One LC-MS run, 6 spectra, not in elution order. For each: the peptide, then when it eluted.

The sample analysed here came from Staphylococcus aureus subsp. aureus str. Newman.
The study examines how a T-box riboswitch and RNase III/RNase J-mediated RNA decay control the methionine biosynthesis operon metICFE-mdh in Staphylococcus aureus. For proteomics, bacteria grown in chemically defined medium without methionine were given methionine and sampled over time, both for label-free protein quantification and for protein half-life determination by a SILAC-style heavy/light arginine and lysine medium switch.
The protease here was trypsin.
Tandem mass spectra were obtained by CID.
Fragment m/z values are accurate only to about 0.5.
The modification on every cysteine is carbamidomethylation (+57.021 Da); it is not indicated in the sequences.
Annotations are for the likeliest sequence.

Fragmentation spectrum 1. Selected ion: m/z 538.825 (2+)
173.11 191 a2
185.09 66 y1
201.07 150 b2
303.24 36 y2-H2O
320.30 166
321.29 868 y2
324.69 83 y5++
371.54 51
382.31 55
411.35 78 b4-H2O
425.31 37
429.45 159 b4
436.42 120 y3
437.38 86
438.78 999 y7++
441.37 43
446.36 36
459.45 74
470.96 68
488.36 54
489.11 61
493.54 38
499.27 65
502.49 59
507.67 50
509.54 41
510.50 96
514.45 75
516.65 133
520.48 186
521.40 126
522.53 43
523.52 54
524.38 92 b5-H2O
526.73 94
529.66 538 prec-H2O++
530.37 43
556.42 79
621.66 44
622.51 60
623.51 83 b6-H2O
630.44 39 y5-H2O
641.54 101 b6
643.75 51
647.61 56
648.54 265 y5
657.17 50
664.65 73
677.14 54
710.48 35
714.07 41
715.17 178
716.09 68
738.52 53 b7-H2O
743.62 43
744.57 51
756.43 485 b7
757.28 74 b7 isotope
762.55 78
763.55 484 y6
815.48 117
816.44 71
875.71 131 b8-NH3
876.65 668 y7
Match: TVIDLVDK[Label:13C(6)15N(2)]R[Label:13C(6)15N(4)]
P(correct): 99%
Recorded at 61.3 min

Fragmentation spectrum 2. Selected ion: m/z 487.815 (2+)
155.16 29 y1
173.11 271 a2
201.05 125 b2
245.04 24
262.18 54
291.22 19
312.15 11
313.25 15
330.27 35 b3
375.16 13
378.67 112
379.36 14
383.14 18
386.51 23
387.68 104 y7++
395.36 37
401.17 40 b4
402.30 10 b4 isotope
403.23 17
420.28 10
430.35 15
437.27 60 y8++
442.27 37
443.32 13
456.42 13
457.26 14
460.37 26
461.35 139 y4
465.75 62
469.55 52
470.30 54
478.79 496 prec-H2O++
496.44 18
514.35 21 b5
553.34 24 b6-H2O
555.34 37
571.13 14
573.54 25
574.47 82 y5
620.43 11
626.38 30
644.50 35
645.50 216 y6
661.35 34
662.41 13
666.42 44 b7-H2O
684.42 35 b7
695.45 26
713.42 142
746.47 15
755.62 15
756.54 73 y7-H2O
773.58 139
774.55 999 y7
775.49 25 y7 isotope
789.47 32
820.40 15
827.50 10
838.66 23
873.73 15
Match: TVEALGLK[Label:13C(6)15N(2)]K[Label:13C(6)15N(2)]
P(correct): 99%
Recorded at 31.6 min

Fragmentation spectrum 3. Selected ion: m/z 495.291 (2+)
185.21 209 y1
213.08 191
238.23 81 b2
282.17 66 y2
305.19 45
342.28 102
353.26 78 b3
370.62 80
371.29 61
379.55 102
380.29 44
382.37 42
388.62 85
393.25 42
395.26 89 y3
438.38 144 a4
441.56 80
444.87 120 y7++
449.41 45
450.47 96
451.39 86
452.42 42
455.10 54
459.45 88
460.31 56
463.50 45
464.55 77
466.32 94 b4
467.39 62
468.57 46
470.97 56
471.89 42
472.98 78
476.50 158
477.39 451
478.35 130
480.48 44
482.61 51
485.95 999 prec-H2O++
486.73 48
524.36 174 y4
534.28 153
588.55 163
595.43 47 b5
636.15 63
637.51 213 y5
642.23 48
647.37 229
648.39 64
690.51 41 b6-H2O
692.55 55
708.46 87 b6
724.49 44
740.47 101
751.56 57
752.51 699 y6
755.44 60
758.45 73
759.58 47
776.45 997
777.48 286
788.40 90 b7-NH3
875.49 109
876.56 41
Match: TK[Label:13C(6)15N(2)]DIEIPR[Label:13C(6)15N(4)]
P(correct): 99%
Recorded at 34.4 min

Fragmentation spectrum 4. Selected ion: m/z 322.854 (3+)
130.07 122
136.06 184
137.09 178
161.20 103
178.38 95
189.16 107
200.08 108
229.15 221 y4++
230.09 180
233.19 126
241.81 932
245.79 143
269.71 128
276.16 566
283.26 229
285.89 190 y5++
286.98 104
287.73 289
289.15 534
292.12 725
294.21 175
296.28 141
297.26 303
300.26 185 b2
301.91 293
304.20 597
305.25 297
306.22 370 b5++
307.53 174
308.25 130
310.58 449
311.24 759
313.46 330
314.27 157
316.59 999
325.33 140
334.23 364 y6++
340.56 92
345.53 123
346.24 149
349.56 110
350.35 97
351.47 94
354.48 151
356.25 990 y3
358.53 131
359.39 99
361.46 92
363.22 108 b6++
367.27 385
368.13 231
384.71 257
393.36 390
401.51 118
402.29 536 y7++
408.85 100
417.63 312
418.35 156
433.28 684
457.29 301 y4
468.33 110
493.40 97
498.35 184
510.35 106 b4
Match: YK[Label:13C(6)15N(2)]PITNGR[Label:13C(6)15N(4)]
P(correct): 98%
Recorded at 17.0 min

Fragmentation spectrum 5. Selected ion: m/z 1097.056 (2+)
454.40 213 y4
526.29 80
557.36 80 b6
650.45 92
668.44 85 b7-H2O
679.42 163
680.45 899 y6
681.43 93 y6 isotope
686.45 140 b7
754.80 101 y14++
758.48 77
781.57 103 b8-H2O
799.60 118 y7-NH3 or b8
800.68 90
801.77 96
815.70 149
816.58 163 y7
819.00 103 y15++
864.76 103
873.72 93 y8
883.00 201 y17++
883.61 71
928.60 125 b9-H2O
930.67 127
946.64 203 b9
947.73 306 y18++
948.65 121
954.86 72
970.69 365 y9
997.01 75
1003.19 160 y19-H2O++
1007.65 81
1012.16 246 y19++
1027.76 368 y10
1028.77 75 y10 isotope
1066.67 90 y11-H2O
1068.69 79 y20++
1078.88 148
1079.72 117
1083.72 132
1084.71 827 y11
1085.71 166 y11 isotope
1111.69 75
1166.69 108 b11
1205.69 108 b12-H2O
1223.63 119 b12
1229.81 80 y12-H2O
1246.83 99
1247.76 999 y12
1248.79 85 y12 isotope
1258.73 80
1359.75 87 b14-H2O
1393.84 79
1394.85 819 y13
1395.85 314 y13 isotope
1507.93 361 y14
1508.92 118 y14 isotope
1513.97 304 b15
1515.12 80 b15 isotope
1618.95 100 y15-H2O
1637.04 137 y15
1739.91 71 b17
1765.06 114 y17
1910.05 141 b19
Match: GIEEGAELFYGGPGK[Label:13C(6)15N(2)]PEGLEK[Label:13C(6)15N(2)]
P(correct): 99%
Recorded at 94.7 min

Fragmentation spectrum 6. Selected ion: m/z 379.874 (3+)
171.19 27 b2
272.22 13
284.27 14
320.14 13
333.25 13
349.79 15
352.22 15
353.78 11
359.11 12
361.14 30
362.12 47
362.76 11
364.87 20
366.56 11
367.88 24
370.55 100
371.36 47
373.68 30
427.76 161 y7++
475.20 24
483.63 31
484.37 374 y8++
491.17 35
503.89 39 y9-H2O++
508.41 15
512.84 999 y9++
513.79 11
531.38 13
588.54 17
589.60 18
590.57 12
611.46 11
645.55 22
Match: IGLSQMHVSR[Label:13C(6)15N(4)]
P(correct): 99%
Recorded at 42.5 min